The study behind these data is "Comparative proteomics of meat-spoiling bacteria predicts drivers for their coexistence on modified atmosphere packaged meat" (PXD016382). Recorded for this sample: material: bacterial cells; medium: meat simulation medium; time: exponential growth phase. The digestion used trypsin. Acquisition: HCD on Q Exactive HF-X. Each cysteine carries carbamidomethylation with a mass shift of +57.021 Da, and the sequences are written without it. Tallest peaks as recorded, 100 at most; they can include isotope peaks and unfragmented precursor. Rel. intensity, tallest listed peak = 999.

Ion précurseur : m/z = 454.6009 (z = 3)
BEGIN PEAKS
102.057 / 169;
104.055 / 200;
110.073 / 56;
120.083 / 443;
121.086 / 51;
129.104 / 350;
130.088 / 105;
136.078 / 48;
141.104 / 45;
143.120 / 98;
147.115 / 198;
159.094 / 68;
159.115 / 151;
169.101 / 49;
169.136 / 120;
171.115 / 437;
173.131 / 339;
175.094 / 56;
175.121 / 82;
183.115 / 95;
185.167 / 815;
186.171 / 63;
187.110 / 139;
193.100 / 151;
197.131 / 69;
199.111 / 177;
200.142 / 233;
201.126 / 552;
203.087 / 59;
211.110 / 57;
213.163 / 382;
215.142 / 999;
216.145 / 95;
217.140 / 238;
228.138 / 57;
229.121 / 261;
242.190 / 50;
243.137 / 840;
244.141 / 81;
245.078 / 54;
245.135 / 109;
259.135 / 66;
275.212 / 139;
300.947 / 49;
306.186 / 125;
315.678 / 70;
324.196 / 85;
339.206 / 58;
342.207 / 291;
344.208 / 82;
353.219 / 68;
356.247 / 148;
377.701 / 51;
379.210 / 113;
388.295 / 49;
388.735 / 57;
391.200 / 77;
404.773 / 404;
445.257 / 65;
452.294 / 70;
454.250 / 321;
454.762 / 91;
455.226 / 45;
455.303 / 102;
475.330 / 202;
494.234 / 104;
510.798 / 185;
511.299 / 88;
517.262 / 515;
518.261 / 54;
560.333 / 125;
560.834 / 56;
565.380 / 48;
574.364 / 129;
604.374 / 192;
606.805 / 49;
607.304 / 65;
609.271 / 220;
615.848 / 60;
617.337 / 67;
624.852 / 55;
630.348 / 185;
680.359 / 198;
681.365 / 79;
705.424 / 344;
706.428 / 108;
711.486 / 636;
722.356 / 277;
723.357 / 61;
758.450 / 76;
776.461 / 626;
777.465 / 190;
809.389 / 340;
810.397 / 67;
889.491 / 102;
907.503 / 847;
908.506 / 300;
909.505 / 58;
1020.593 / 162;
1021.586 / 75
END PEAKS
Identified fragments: 147.115 is y1; 275.212 is y2; 388.295 is y3; 475.330 is y4; 604.374 is y5; 705.424 is y6; 353.219 is y6++; 776.461 is y7; 388.735 is y7++; 907.503 is y8; 1020.593 is y9; 510.798 is y9++; 560.333 is y10++; 624.852 is y11++; 243.137 is b2; 342.207 is b3; 129.104 is y1-H2O; 130.088 is y1-NH3; 344.208 is y6-H2O++; 758.450 is y7-H2O; 889.491 is y8-H2O; 615.848 is y11-H2O++; 324.196 is b3-H2O; 215.142 is a2; 102.057 is E immonium; 104.055 is M immonium; 216.145 is a2 M+1; 244.141 is b2 M+1; 511.299 is y9++ M+1; 560.834 is y10++ M+1; 706.428 is y6 M+1; 777.465 is y7 M+1; 908.506 is y8 M+1; 909.505 is y8 M+2
Proposed sequence: LEVIMATESLKK
P(correct): 99%
Modified residues: none
Formula: C60H108N14O19S
Calculated monoisotopic mass: 1360.7636 Da
Error: +12.7 ppm
Matched intensity: 42%
Bonds covered: 11 of 11
Source protein: Protein translocase subunit SecA (secA, A0AAW9JZ44)
Residues: 616-627
Organism: Carnobacterium maltaromaticum
Residues whose order the peaks leave open: none